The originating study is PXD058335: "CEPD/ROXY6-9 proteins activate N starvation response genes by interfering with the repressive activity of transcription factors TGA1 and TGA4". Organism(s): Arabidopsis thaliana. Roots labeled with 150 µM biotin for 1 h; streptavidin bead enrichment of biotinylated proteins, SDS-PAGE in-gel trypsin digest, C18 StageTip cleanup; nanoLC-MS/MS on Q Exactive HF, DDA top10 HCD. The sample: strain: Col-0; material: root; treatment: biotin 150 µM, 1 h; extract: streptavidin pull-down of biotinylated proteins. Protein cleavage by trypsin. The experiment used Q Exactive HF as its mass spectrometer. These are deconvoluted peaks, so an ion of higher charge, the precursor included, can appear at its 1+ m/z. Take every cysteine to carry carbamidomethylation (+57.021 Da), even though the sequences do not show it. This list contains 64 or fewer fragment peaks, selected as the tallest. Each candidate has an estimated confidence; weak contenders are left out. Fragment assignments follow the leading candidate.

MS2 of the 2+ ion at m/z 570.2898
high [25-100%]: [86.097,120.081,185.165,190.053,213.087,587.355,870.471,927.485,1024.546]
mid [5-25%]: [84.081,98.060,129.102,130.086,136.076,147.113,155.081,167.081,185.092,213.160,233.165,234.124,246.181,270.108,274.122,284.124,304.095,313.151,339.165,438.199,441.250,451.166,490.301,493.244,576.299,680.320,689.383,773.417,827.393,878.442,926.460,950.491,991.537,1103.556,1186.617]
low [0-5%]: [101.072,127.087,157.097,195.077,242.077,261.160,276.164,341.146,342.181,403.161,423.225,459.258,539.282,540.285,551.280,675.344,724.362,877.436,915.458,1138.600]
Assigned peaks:
147.113 y_1
246.181 y_2
490.301 y_4
587.355 y_5
773.417 y_7
870.471 y_8
927.485 y_9
1024.546 y_10
213.087 b_2
270.108 b_3
129.102 y_1-H2O
130.086 y_1-NH3
195.077 b_2-H2O
185.092 a_2
127.087 PG-CO internal
155.081 PG internal
284.124 PGE internal
341.146 GPGE internal
342.181 PPF internal
438.199 PGPGE internal
441.250 PPFV internal
84.081 imm. K-NH3
120.081 imm. F
Peptide candidates: {"(fo)-SPGPGEPPFVK": "tentative", "S(fo)PGPGEPPFVK": "doubtful"}
Same sequence; the site is what is uncertain.